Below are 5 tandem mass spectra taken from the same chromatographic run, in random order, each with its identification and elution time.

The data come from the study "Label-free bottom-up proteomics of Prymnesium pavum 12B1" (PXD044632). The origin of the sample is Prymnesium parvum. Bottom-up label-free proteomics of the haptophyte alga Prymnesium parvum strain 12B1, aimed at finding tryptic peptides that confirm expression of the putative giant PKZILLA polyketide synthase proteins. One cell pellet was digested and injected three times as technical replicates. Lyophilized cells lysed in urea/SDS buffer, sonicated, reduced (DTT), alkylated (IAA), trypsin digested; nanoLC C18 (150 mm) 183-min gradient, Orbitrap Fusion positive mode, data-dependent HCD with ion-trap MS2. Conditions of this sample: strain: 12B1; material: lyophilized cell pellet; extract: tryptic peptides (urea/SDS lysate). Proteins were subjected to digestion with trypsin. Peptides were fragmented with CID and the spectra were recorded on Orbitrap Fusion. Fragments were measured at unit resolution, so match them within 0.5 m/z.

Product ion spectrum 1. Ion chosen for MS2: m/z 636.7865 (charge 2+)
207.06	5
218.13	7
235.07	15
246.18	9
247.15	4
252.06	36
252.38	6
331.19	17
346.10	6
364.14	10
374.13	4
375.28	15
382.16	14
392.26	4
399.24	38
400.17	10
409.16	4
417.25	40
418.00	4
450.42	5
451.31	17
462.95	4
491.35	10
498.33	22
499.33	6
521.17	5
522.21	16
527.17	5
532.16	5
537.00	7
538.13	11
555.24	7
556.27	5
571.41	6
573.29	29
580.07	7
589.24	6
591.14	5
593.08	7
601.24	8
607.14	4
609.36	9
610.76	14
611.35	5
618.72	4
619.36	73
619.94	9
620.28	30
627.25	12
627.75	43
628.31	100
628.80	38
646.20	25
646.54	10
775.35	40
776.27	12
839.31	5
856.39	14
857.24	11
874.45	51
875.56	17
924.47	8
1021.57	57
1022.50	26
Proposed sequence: NHFVEGGDAGNR (secure)
Labelled peaks:
1021.57	y10
874.45	y9
627.75	precursor-H2O++
775.35	y8
417.25	y4
399.24	b3
252.06	b2
1022.50	y10 iso1
646.20	y7
498.33	b4
875.56	y9 iso1
235.07	b2-NH3
856.39	b8
382.16	b3-NH3
776.27	y8 iso1
627.25	b5
400.17	b3 iso1
609.36	b5-H2O
346.10	y3
589.24	y6
499.33	b4 iso1
532.16	y5
839.31	b8-NH3
Retention time: 16.9 min

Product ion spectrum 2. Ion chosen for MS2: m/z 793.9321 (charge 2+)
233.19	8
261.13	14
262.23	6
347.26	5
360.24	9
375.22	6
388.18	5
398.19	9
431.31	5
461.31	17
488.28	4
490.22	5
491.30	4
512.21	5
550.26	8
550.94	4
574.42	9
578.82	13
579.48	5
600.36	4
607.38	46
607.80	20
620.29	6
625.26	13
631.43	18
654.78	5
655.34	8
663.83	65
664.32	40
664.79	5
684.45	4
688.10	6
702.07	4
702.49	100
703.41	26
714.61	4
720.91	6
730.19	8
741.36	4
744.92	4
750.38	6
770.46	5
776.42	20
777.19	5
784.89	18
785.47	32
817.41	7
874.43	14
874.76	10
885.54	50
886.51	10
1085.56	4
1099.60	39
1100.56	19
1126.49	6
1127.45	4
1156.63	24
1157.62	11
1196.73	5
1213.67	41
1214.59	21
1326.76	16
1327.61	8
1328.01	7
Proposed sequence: FIIGGPQGDAGLTGRK (secure)
Labelled peaks:
702.49	y7
663.83	y14++
885.54	b9
607.38	y13++
1213.67	y13
1099.60	y11
703.41	y7 iso1
1156.63	y12
1214.59	y13 iso1
1100.56	y11 iso1
631.43	y6
784.89	precursor-H2O++
461.31	y4
1326.76	y14
261.13	b2
874.43	y9
578.82	y12++
1157.62	y12 iso1
886.51	b9 iso1
574.42	y5
360.24	y3
1327.61	y14 iso1
233.19	a2
550.26	y11++
817.41	y8
1126.49	b12
1196.73	y13-NH3
431.31	b4
770.46	b8
488.28	b5
1127.45	b12 iso1
684.45	y7-H2O
Retention time: 65.4 min

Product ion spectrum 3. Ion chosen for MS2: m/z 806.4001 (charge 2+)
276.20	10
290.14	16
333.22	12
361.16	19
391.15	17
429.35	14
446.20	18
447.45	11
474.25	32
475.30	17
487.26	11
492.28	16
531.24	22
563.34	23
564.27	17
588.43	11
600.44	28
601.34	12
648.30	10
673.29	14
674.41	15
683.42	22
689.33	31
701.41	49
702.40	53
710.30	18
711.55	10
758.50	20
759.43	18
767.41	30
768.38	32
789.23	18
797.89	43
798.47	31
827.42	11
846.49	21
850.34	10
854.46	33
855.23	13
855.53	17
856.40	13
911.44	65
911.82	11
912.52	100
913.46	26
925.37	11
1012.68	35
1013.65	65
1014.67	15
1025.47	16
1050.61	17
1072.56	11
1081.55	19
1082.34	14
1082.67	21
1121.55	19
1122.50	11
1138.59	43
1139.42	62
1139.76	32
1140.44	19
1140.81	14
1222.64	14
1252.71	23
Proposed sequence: AAFALGGLGSGFATDEK (secure)
Labelled peaks:
911.44	y9
701.41	b8
1138.59	y12
854.46	y8
474.25	b5
767.41	y7
563.34	y5
531.24	b6
683.42	b8-H2O
758.50	b9
1081.55	y11
1121.55	y12-NH3
361.16	b4
710.30	y6
391.15	y3
290.14	b3
492.28	y4
333.22	a4
1122.50	y12-NH3 iso1
827.42	b10-H2O
588.43	b7
276.20	y2
Retention time: 95.5 min

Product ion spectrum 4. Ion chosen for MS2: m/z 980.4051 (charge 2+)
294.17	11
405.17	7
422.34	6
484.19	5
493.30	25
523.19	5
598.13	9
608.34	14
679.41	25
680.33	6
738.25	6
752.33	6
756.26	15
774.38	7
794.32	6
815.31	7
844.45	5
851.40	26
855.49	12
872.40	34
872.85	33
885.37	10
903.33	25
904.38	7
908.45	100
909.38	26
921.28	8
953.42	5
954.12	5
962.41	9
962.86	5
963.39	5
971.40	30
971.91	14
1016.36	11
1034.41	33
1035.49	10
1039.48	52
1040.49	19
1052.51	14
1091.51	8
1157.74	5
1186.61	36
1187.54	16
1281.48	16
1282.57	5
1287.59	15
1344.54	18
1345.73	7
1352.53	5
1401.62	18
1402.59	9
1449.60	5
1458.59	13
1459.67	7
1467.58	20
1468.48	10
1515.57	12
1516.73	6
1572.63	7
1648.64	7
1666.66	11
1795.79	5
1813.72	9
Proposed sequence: SEGGGGGGGGTFMGGDADAQFK (secure)
Labelled peaks:
908.45	y9
1039.48	y10
1186.61	y11
872.40	y20++
1034.41	b13-H2O
971.40	precursor-H2O++
851.40	y8
909.38	y9 iso1
903.33	b12-H2O
493.30	y4
679.41	y6
1467.58	b18
1040.49	y10 iso1
1344.54	y13
1401.62	y14
1281.48	b16
1187.54	y11 iso1
1287.59	y12
756.26	b11-H2O
1052.51	b13
608.34	y5
1458.59	y15
1515.57	y16
1666.66	b20
294.17	y2
1035.49	b13-H2O iso1
1468.48	b18 iso1
1402.59	y14 iso1
598.13	b9-H2O
1813.72	b21
1091.51	b14-H2O
921.28	b12
1648.64	b20-H2O
405.17	y3-NH3
1572.63	y17
774.38	b11
1459.67	y15 iso1
815.31	y18++
1345.73	y13 iso1
794.32	y7
422.34	y3
1516.73	y16 iso1
680.33	y6 iso1
1282.57	b16 iso1
484.19	b7-H2O
1449.60	b18-H2O
1352.53	b17
1795.79	b21-H2O
Retention time: 68.6 min

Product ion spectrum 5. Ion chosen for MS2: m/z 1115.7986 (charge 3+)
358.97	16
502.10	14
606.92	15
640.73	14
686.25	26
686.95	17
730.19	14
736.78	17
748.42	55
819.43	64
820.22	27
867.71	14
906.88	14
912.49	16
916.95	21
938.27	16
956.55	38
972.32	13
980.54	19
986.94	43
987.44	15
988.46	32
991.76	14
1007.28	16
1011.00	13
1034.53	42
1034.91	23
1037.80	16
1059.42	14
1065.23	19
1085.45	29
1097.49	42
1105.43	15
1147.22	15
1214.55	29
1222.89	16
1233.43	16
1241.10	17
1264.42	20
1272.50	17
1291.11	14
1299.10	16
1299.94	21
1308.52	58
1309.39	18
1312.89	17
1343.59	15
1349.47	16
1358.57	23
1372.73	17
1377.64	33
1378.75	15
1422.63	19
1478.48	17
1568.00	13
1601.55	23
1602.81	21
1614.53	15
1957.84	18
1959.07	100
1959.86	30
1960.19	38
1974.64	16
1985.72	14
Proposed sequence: EDAGEEVGNAQKEEEEEEEEEHAEEITTR (secure)
Labelled peaks:
819.43	y7
1308.52	y22++
748.42	y6
1034.53	y27+++
956.55	y8
1214.55	y10
1085.45	y9
1358.57	y23++
1601.55	y13
1264.42	b22++
1422.63	y24++
736.78	y12++
1222.89	y20++
1343.59	y11
502.10	b5
991.76	y25+++
730.19	b7
1059.42	y17++
1011.00	y26+++
972.32	b10
Retention time: 67.9 min